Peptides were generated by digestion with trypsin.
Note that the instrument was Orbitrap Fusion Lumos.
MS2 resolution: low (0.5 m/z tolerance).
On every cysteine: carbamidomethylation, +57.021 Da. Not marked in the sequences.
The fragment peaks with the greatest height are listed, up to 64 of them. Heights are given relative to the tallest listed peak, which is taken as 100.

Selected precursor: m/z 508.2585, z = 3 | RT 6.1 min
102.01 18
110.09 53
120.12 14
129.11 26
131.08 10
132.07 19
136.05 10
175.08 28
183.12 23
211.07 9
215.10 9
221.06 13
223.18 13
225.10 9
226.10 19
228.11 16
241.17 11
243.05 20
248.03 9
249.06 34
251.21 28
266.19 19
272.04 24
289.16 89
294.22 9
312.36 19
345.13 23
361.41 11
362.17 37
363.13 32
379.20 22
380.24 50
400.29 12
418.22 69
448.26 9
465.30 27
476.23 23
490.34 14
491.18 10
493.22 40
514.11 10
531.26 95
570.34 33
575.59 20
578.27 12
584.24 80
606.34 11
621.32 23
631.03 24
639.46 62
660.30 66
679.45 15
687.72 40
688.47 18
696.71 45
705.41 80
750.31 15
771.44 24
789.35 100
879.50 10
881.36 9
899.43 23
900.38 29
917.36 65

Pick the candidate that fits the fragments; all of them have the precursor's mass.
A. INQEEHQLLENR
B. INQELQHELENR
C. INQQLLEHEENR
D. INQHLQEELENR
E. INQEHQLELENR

The answer is D, INQHLQEELENR. Number of matched b and y ions: 9 for A, 9 for B, 6 for C, 13 for D and 10 for E.

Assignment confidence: 99%
Annotation: immonium H 110.09, y1 175.08, b2-NH3 211.07, b2 228.11, y4^2 266.19, y2 289.16, y3 418.22, b4-NH3 476.23, b4 493.22, y4 531.26, a5 578.27, y9^2 584.24, b5 606.34, y5 660.30, y11^2 705.41, y6 789.35, y7-H2O 899.43, y7-NH3 900.38, y7 917.36